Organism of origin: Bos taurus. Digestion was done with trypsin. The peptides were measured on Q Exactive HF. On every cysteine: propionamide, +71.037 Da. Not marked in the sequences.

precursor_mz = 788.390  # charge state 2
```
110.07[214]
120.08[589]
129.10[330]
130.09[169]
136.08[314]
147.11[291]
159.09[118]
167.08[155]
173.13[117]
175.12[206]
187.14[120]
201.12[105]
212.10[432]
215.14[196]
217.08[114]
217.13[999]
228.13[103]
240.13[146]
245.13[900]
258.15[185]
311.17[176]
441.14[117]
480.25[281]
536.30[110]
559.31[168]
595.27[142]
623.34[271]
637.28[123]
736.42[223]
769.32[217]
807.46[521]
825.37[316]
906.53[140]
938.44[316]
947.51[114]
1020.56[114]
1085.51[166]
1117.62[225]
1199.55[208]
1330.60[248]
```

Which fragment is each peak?
imm. F 120.08, y7 807.46, y1-H2O 129.10, y1 147.11, y5 623.34, y10 1117.62, y6 736.42, b7 769.32, y2-H2O 258.15, int. PNV 311.17, y1-NH3 130.09, y10(2+) 559.31, y8 906.53, b4-H2O 441.14, y9 1020.56, y4 536.30

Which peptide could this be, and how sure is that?
[-17.0265]-QMTDPNVALSFLEK
Probability: 99%

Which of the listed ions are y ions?
y1, y4, y5, y6, y7, y8, y9 and y10.

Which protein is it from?
26S proteasome non-ATPase regulatory subunit 13 (PSMD13, Q5E964), residues 86 to 99.

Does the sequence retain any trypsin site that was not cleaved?
It has none.

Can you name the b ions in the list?
b7.